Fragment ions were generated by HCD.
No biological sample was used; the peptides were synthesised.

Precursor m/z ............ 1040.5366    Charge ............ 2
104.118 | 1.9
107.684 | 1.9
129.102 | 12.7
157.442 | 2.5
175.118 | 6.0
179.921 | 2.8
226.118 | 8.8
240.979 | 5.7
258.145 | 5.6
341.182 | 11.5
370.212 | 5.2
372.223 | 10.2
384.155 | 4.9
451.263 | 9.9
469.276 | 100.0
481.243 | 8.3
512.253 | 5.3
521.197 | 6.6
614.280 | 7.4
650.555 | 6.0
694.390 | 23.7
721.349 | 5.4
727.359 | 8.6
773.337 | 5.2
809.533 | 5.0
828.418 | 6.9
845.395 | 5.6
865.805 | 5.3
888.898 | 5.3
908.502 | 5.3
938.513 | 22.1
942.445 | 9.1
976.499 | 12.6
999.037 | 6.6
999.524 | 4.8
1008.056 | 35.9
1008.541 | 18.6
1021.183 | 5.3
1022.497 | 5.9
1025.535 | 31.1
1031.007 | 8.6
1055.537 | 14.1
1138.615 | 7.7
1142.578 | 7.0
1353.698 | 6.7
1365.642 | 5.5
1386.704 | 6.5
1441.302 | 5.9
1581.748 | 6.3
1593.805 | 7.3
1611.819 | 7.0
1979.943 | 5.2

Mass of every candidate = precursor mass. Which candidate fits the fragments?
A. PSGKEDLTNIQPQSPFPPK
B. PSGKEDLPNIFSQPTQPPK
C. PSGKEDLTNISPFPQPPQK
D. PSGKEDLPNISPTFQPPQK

Answer C: PSGKEDLTNISPFPQPPQK. b and y ions matched to peaks: 9 for A, 6 for B, 16 for C and 7 for D.

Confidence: very high, 99%
Assignments:
469.276 → y4
1025.535 → y9
694.390 → y6
938.513 → y8
1055.537 → b10
129.102 → y1-H2O
372.223 → y3
942.445 → b9
226.118 → int PQ
727.359 → b7
481.243 → b5-H2O
1138.615 → y10
614.280 → b6
1593.805 → b15-H2O
1142.578 → b11
1611.819 → b15
828.418 → b8
1353.698 → y12
1386.704 → b13
258.145 → y2-NH3
370.212 → b4